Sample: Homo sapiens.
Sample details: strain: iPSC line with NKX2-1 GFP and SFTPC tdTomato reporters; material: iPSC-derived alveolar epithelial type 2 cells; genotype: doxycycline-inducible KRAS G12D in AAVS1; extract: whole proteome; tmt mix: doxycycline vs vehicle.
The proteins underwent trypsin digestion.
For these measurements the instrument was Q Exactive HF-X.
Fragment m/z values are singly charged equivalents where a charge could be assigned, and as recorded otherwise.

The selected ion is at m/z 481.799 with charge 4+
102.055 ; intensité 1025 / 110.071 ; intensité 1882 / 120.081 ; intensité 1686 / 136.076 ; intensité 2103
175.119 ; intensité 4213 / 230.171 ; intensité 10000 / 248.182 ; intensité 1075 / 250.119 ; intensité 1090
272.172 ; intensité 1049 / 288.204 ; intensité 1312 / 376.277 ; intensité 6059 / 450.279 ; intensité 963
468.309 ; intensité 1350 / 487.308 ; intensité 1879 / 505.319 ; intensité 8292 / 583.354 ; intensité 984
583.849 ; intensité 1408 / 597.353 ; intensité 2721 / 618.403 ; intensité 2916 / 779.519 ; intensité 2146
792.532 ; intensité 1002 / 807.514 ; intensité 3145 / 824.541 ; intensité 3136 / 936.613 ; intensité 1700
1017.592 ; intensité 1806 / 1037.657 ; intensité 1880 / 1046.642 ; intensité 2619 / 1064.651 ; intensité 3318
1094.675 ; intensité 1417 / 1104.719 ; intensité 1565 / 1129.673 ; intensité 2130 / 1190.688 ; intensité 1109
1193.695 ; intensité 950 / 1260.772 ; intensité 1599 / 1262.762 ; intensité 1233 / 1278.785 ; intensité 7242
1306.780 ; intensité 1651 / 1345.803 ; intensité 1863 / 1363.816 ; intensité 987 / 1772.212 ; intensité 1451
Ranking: {"GK(+229.16)YK(+229.16)EELIEK(+229.16)": "very strong"}
Explained intensity: 54% | Backbone bonds with an ion: 6 of 9 | Protein: Ribosomal protein uL24-like (RPL26L1, Q9UNX3) | Protein positions: 133-142 | Taxon: Homo sapiens | Observed mass: 1923.167 Da
Fragment matches:
- 102.055: imm. E
- 136.076: imm. Y
- 230.171: tag ion
- 376.277: y1
- 468.309: b4^2
- 487.308: y2-H2O
- 505.319: y2
- 597.353: b6^2
- 618.403: y3
- 1046.642: b5-H2O
- 1064.651: b5
- 1193.695: b6
- 1278.785: a7
- 1306.780: b7